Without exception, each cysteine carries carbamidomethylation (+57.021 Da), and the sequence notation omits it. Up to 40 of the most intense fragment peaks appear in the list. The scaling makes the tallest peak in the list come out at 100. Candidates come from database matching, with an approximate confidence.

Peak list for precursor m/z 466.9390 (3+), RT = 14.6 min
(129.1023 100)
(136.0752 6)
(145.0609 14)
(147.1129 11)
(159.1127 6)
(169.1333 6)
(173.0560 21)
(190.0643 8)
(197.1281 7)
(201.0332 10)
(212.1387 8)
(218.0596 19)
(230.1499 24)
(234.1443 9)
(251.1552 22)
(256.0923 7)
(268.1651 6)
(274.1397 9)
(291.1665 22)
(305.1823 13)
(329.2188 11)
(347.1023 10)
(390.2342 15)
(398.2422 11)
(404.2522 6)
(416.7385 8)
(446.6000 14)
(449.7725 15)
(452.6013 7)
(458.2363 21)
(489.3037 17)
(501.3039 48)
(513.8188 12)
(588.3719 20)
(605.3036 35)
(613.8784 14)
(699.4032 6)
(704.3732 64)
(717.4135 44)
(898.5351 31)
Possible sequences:
#1 [+43.0058]-ESLKPATKPVASK, probability 0.85
#2 other, probability 0.15
Mods: carbamylation on the N-terminus
Monoisotopic mass: 1397.7878 Da
Error: +5.2 ppm
Bond coverage: 8 of 12
From protein: Microtubule-associated protein 1B (Map1b, P14873)
Location: 543-555
Protein's organism: Mus musculus
Peak annotations: {"y1-H2O": 129.1023, "a1": 145.0609, "y1": 147.1129, "b1": 173.0560, "y2": 234.1443, "y5++": 251.1552, "internal PVA": 268.1651, "y3": 305.1823, "internal SLK": 329.2188, "internal KPAT": 398.2422, "y4": 404.2522, "y9++": 449.7725, "y5": 501.3039, "y10++": 513.8188, "y12++": 613.8784, "y9": 898.5351}

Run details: Taxon: Mus musculus. Experimental condition: material: brain; time: adult; extract: 80S ribosome (monosome) proteins. Digestion protease: trypsin. Fragmentation was carried out by HCD, with Orbitrap Fusion Lumos as the instrument.